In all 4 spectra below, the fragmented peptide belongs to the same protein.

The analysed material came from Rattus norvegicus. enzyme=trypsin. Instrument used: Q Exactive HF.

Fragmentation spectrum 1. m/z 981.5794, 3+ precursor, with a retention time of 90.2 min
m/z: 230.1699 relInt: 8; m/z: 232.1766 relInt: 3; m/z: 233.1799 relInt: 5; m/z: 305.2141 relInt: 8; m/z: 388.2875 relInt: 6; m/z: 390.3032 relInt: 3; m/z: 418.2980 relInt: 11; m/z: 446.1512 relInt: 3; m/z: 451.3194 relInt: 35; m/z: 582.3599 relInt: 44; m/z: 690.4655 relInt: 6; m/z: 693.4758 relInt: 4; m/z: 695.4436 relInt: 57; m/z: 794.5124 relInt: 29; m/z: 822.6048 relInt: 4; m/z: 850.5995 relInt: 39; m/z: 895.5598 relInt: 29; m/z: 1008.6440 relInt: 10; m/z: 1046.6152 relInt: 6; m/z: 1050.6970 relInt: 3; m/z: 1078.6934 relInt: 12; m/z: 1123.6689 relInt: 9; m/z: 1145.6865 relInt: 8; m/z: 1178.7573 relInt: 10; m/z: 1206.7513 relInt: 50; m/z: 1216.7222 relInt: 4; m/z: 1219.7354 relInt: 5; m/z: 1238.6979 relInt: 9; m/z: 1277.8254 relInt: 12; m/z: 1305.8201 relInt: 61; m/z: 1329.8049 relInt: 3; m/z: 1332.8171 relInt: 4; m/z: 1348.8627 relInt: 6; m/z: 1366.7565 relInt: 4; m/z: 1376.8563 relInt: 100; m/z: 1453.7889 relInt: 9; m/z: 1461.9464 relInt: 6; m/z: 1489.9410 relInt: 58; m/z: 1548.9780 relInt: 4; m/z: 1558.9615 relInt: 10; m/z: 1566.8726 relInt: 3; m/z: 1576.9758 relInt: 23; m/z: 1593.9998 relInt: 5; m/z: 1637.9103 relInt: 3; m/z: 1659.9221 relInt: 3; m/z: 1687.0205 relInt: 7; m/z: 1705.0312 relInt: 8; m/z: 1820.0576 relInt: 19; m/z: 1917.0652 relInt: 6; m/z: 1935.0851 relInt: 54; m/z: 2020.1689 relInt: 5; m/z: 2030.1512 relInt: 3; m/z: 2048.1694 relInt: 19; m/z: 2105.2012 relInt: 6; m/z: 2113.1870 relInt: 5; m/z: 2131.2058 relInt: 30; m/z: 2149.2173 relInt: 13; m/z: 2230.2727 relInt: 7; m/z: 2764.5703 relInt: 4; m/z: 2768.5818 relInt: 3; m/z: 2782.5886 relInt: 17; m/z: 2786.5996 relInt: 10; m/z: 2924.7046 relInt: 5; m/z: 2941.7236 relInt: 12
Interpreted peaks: intact tag 305.21, a1 390.30, b1 418.30, internal-SQDD 446.15, y1 451.32, y2 582.36, y3 695.44, y4 794.51, a2 822.60, b2 850.60, y5 895.56, y6 1008.64, a4 1050.70, b4 1078.69, y7 1123.67, a5 1178.76, b5 1206.75, y8 1238.70, a6 1277.83, b6 1305.82, a7 1348.86, y9 1366.76, b7 1376.86, y10 1453.79, a8 1461.95, b8 1489.94, a9 1548.98, b9-H2O 1558.96, y11 1566.87, b9 1576.98, y12 1637.91, b10-H2O 1687.02, b10 1705.03, b11 1820.06, b12-H2O 1917.07, b12 1935.09, a13 2020.17, b13-H2O 2030.15, b13 2048.17, b14-H2O 2131.21, b14 2149.22, b15-H2O 2230.27
Match: (+304.21)-LK(+304.21)PMQVALSQDDLTVLMK(+304.21)
Conf.: firm
Also possible: nothing close

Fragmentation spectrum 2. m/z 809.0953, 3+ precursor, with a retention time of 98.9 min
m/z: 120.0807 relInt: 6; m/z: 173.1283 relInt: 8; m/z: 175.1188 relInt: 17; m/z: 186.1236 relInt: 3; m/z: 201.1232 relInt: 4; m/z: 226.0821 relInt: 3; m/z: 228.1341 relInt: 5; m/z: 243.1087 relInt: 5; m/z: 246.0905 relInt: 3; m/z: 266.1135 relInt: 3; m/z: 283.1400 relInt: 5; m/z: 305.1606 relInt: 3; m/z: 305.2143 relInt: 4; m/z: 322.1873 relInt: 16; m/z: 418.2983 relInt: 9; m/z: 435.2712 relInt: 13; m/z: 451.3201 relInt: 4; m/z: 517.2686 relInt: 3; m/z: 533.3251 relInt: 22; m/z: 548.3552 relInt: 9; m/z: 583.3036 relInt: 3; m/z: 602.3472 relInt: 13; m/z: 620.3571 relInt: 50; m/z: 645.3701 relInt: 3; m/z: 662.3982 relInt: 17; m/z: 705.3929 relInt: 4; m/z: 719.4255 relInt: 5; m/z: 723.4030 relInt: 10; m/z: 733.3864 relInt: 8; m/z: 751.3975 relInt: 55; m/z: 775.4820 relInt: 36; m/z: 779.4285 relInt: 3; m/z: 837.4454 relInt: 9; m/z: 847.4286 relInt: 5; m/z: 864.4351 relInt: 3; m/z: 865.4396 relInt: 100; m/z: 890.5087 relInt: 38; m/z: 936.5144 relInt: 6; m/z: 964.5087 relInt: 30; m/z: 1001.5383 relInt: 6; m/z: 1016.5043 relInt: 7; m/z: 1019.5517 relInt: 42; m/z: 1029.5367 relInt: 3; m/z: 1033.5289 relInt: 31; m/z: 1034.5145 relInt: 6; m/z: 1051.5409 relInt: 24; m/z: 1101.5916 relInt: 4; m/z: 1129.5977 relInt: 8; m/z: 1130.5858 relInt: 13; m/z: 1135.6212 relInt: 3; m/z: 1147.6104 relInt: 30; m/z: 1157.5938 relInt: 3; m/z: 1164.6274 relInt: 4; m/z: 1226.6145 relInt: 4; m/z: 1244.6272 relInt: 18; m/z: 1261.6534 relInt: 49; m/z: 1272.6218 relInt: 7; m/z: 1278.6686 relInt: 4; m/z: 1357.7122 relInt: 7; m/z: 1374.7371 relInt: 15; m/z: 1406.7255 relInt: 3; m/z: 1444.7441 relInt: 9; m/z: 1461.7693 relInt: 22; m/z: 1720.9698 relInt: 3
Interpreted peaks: imm(F) 120.08, internal-SL-CO 173.13, y1 175.12, internal-SL 201.12, internal-LN 228.13, internal-NQ 243.11, internal-MN 246.09, y2-NH3 305.16, intact tag 305.21, y2 322.19, b1 418.30, y3 435.27, b2 533.33, y4 548.36, b3-H2O 602.35, b3 620.36, y5-NH3 645.37, y5 662.40, a4 723.40, b4-H2O 733.39, b4 751.40, y6 775.48, a5 837.45, b5-H2O 847.43, b5 865.44, y7 890.51, a6 936.51, b6 964.51, y8-H2O 1001.54, y8 1019.55, b7-H2O 1033.53, b7-NH3 1034.51, b7 1051.54, y9-H2O 1129.60, y9-NH3 1130.59, y9 1147.61, b8 1164.63, y10-NH3 1244.63, y10 1261.65, b9 1278.67, y11-NH3 1357.71, y11 1374.74, b10 1406.73, y12-NH3 1444.74, y12 1461.77
Match: (+304.21)-LDSMNVSLNQEDLNLLFR
Conf.: firm
Also possible: nothing close

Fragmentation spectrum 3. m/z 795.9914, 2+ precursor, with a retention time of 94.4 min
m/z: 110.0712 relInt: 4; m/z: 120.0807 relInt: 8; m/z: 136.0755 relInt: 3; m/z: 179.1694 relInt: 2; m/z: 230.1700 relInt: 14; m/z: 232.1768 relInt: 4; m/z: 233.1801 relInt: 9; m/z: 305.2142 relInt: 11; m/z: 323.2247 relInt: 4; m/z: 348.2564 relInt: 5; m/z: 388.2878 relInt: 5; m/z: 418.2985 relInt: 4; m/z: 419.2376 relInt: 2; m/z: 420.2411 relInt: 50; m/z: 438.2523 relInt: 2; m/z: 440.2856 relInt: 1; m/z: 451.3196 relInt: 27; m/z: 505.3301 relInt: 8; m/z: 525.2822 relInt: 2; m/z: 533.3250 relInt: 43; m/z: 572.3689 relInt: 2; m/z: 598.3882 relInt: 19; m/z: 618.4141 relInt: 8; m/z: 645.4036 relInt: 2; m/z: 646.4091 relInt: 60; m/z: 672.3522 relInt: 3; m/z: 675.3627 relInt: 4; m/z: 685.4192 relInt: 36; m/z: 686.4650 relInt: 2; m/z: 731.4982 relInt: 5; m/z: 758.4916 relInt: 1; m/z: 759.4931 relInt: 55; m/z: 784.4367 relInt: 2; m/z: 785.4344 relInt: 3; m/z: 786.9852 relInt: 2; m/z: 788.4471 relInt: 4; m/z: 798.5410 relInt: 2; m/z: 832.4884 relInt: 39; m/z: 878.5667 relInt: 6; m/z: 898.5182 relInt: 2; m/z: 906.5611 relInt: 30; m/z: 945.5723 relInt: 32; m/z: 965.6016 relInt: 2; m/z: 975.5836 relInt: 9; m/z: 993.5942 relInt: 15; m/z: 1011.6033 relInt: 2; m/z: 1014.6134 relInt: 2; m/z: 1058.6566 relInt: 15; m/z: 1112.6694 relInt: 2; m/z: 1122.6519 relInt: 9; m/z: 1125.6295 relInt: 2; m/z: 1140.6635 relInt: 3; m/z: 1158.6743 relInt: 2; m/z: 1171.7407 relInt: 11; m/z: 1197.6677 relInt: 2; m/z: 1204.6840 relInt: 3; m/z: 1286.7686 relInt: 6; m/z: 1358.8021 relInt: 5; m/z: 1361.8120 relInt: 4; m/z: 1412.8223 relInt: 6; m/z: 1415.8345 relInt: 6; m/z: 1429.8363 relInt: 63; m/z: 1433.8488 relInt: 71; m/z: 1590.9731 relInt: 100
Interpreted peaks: imm(F) 120.08, intact tag 305.21, b1 420.24, y1 451.32, a2 505.33, b2 533.33, y2 598.39, a3 618.41, b3 646.41, y3 685.42, a4 731.50, b4 759.49, prec-H2O(2+) 786.99, y4 832.49, a5 878.57, b5 906.56, y5 945.57, a6 965.60, b6-H2O 975.58, b6 993.59, y6 1058.66, a7 1112.67, b7-H2O 1122.65, b7 1140.66, y7 1171.74, prec 1590.97
Match: (+304.21)-DIILFSFK(+304.21)
Conf.: firm
Also possible: nothing close

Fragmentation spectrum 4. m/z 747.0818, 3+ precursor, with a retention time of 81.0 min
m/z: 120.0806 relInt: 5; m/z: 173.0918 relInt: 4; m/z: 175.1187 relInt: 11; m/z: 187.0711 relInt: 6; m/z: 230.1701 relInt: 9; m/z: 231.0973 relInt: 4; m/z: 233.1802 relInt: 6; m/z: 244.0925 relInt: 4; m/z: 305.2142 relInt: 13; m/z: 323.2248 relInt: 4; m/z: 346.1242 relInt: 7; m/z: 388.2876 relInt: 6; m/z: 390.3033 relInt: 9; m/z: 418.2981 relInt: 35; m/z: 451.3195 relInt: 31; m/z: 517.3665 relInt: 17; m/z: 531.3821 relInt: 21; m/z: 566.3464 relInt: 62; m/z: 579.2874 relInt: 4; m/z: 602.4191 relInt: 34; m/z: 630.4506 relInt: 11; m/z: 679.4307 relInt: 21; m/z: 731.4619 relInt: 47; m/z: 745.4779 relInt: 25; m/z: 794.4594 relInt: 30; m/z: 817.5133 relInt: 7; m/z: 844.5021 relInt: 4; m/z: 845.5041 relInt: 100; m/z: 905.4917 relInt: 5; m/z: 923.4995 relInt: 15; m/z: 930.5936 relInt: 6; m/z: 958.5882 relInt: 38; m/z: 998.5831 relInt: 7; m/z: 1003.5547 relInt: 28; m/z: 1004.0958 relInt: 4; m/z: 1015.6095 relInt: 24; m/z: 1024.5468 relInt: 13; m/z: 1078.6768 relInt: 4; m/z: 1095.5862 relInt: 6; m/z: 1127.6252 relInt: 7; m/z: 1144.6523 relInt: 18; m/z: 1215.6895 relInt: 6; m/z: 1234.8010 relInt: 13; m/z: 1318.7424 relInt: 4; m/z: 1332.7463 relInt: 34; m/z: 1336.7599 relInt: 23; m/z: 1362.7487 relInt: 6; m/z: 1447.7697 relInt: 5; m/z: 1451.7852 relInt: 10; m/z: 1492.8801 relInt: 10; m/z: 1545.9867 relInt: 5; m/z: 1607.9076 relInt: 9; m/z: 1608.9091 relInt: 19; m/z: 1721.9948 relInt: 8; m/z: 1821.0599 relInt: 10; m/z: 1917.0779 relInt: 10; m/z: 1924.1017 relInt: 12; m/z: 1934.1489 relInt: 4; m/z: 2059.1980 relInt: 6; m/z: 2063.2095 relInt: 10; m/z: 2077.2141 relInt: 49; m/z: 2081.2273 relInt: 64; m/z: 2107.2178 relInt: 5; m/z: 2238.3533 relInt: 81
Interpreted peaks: internal-AT 173.09, internal-GE 187.07, internal-TE 231.10, internal-EN 244.09, intact tag 305.21, internal-TED 346.12, a1 390.30, b1 418.30, y1 451.32, b2 531.38, y2 566.35, b3 602.42, y3 679.43, b4 731.46, y4 794.46, a5 817.51, b5 845.50, y5-H2O 905.49, y5 923.50, a6 930.59, b6 958.59, b7-NH3 998.58, b7 1015.61, y6 1024.55, y7 1095.59, b8-NH3 1127.63, b8 1144.65, b9 1215.69
Match: (+304.21)-ILAENLGEATEDIDK(+304.21)
Conf.: firm
Also possible: nothing close

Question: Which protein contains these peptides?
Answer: Vacuolar protein sorting 13 homolog C (Vps13c, A0A8I5ZMR7).